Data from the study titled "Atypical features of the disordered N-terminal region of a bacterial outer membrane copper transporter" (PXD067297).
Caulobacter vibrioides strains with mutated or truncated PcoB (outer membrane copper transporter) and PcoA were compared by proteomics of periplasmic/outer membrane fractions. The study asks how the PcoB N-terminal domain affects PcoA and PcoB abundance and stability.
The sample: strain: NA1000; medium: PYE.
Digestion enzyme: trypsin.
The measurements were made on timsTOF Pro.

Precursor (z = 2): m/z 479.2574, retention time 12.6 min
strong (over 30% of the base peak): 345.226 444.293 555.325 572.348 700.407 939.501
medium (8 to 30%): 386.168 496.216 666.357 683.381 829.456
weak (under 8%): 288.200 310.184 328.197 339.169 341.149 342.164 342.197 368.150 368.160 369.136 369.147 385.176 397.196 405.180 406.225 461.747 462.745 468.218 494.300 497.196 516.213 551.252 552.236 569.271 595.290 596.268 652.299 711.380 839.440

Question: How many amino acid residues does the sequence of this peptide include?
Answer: A total of 8 residues.

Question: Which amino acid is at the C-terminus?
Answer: It is arginine (R).

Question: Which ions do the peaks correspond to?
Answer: 288.200 [y2 +LR], 345.226 [y3 +G], 444.293 [y4 +V], 572.348 [y5 +Q], 700.407 [y6 +Q], 829.456 [y7 +E], 386.168 [b3 +QEQ], 328.197 [y3-NH3], 555.325 [y5-NH3], 683.381 [y6-NH3], 342.197 [y6-NH3++], 406.225 [y7-H2O++], 368.160 [b3-H2O], 369.136 [b3-NH3], 496.216 [b4-H2O], 497.196 [b4-NH3], 595.290 [b5-H2O], 596.268 [b5-NH3], 652.299 [b6-H2O]

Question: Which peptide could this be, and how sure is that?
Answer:
1. QEQQVGLR	99%